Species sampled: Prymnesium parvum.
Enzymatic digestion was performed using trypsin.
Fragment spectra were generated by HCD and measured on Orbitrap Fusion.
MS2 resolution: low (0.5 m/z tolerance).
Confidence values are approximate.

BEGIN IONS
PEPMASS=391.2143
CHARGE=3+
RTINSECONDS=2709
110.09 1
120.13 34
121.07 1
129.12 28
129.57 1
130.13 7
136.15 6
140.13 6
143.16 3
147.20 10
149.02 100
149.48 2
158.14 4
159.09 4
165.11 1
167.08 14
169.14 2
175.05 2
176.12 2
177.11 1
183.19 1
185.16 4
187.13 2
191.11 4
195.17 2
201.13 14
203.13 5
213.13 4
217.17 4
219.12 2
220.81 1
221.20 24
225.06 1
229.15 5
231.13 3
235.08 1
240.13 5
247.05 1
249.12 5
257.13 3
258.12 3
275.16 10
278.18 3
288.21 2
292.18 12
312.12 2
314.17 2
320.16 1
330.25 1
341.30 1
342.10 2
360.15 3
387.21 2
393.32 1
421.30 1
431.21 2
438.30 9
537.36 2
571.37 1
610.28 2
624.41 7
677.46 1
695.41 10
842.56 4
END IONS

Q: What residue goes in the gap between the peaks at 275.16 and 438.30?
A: The spacing of 163.14 matches tyrosine (Y), whose residue mass is 163.06.

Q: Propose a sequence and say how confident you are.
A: VETFASVYKK, secure

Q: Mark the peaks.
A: 120.13: F immonium, 129.12: y1-H2O, 136.15: Y immonium, 147.20: y1, 201.13: a2, 229.15: b2, 275.16: y2, 438.30: y3, 624.41: y5, 695.41: y6, 842.56: y7